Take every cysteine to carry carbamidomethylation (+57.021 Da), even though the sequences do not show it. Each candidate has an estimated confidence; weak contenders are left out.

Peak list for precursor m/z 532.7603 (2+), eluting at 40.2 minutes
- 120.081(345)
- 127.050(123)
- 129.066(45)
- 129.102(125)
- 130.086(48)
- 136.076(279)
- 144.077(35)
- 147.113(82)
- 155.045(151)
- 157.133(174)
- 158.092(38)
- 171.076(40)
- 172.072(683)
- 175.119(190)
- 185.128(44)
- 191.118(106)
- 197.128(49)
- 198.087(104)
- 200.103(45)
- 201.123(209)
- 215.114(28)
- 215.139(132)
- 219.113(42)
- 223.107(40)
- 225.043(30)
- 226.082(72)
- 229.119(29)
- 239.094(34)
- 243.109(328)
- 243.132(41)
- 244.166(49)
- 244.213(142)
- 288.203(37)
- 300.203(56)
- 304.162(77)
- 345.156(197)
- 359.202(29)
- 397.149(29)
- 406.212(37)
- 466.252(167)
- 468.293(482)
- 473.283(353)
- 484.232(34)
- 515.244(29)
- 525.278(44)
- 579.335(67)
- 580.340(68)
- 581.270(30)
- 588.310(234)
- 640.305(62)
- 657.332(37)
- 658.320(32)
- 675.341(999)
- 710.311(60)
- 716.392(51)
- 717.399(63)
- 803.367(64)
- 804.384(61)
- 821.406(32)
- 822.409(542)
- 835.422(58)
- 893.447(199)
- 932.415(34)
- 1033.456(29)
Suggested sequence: GNAFSDGQLR
Probability correct: 99%
Modifications: none; Calculated mass: 1063.5047 Da; Mass error: +1.3 ppm; Matched intensity: 54%; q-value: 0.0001; Species: Entamoeba histolytica; Residues the ladder does not order: G1-N2, G7-Q8
Fragment assignments:
- 120.081(345) [imm F]
- 127.050(123) [n/a]
- 129.066(45) [n/a]
- 129.102(125) [n/a]
- 130.086(48) [n/a]
- 136.076(279) [n/a]
- 144.077(35) [a2]
- 147.113(82) [n/a]
- 155.045(151) [b2-NH3]
- 157.133(174) [n/a]
- 158.092(38) [y1-NH3]
- 171.076(40) [n/a]
- 172.072(683) [b2]
- 175.119(190) [y1]
- 185.128(44) [n/a]
- 191.118(106) [AF-CO internal]
- 197.128(49) [n/a]
- 198.087(104) [n/a]
- 200.103(45) [n/a]
- 201.123(209) [n/a]
- 215.114(28) [a3]
- 215.139(132) [n/a]
- 219.113(42) [AF internal]
- 223.107(40) [n/a]
- 225.043(30) [n/a]
- 226.082(72) [b3-NH3]
- 229.119(29) [n/a]
- 239.094(34) [n/a]
- 243.109(328) [b3]
- 243.132(41) [n/a]
- 244.166(49) [n/a]
- 244.213(142) [n/a]
- 288.203(37) [y2]
- 300.203(56) [n/a]
- 304.162(77) [n/a]
- 345.156(197) [n/a]
- 359.202(29) [n/a]
- 397.149(29) [n/a]
- 406.212(37) [n/a]
- 466.252(167) [n/a]
- 468.293(482) [n/a]
- 473.283(353) [y4]
- 484.232(34) [n/a]
- 515.244(29) [n/a]
- 525.278(44) [n/a]
- 579.335(67) [n/a]
- 580.340(68) [n/a]
- 581.270(30) [n/a]
- 588.310(234) [y5]
- 640.305(62) [n/a]
- 657.332(37) [y6-H2O]
- 658.320(32) [y6-NH3]
- 675.341(999) [y6]
- 710.311(60) [n/a]
- 716.392(51) [n/a]
- 717.399(63) [n/a]
- 803.367(64) [n/a]
- 804.384(61) [n/a]
- 821.406(32) [n/a]
- 822.409(542) [y7]
- 835.422(58) [n/a]
- 893.447(199) [y8]
- 932.415(34) [n/a]
- 1033.456(29) [n/a]

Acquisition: Sample species: Entamoeba histolytica HM-1:IMSS. Sample conditions: strain: HM-1:IMSS; material: trophozoites; genotype: HA-EhRacM overexpression; treatment: DSP crosslinking; medium: BIS medium; extract: anti-HA co-immunoprecipitation eluate. The digesting enzyme was trypsin. Which instrument? Orbitrap Fusion Lumos.